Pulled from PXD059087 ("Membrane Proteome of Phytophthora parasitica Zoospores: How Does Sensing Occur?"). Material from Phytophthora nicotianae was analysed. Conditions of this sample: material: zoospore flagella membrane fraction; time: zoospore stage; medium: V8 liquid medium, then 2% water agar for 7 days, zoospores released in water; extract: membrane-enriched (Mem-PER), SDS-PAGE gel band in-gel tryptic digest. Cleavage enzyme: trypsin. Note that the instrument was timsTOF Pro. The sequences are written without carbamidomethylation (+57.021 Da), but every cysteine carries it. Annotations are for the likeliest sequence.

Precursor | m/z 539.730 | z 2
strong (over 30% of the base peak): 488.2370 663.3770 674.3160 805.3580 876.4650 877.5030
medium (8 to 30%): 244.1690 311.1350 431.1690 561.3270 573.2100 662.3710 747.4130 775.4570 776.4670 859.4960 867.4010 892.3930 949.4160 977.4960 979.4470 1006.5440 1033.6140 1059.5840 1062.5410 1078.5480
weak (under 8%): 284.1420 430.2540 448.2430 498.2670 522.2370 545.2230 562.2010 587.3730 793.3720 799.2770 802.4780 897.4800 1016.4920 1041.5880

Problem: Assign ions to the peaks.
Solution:
244.1690  y2
488.2370  y4
562.2010  MWED internal
573.2100  b5-H2O
674.3160  y5
805.3580  y6
892.3930  y7
949.4160  y8

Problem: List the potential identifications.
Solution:
- EGSMWEDPK | 99%
Further peaks fit a co-eluting peptide: AETITITAEK (2+), giving y4 448.2430, y5 561.3270, y6 662.3710, y7 775.4570